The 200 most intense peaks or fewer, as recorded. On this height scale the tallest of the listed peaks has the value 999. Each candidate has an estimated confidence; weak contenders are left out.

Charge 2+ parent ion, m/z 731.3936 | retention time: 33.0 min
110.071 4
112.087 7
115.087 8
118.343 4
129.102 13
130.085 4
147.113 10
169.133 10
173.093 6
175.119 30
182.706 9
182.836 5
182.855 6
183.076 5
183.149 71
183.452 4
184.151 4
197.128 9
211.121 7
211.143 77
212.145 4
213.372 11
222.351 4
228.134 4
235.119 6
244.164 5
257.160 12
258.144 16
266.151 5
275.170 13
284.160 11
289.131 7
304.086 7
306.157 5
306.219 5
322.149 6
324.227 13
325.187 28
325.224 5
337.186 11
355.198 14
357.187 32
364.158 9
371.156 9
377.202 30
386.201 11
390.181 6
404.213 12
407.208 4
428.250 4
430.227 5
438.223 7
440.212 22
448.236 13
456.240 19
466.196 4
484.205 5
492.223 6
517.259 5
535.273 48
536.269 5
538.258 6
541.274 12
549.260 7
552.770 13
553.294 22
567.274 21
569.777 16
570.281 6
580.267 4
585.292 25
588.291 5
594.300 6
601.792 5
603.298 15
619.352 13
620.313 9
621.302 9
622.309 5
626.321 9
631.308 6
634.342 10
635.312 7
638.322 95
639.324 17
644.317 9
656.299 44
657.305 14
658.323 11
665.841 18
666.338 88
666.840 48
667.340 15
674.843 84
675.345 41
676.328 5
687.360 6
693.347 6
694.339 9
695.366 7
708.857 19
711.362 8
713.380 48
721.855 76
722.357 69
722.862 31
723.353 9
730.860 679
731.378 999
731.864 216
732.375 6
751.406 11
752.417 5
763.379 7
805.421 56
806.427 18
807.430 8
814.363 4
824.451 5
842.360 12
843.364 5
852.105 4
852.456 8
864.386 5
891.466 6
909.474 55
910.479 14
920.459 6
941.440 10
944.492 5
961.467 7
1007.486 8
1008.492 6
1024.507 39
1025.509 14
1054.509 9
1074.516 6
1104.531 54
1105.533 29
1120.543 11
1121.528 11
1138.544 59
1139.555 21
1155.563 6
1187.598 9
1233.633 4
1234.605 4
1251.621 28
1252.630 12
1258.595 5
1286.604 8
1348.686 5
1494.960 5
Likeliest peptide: IPLNN[Deamidated]GTLPHEQK
Certainty: 99%
Mods: deamidation on N5
Formula: C64H104N18O21
Theoretical neutral mass: 1460.7623 Da
Precursor mass error: +7.0 ppm
Cleavages seen: 12 of 12
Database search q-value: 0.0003
Observed mass: 1460.773 Da
Order not shown by the fragments: none
Fragment matches: 638.32: y5, 666.34: y12-17^2, 674.84: y12^2, 211.14: b2, 183.15: a2, 1138.54: y10, 909.47: y8, 666.84: y12-17^2 13C, 675.35: y12^2 13C, 1024.51: y9, 1251.62: y11, 325.19: internal PLN, 585.29: b11-18^2, 440.21: internal PLNN[Deamidated], 553.29: b5, 1139.56: y10 13C, 665.84: y12-18^2, 639.32: y5 13C, 569.78: y10^2, 258.14: y2-17, 667.34: y12-17^2 13C2, 1025.51: y9 13C, 910.48: y8 13C, 324.23: b3, 275.17: y2, 129.10: y1-18, 404.21: y3, 257.16: y2-18, 1252.63: y11 13C, 541.27: y4, 386.20: y3-18, 1121.53: y10-17, 751.41: y6, 1120.54: y10-18, 658.32: b12^2, 147.11: y1, 621.30: y5-17, 694.34: b7-17, 620.31: y5-18, 626.32: y11^2, 364.16: internal PHE, 1187.60: b11, 852.46: y7, 711.36: b7, 1007.49: y9-17, 693.35: b7-18, 594.30: b11^2, 1008.49: y9-17 13C, 235.12: internal PH, 891.47: y8-18, 570.28: y10^2 13C, 824.45: b8, 306.22: b3-18, 536.27: b5-17, 622.31: y5-17 13C, 1348.69: y12, 184.15: a2 13C, 1234.61: y11-17, 130.09: y1-17, 228.13: internal LN, 212.15: b2 13C, 110.07: imm(H)

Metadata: The sample under study is from Maribacter sp. MAR_2009_72. Conditions of this sample: strain: MAR_2009_72 (DSM 29384); material: cells; medium: HaHa_100V with 0.3 g/L casamino acids; treatment: galactose; dose: 2 g/L; time: harvest at OD600 0.25. For digestion, trypsin was used. Spectra from Q Exactive HF, fragmentation method HCD.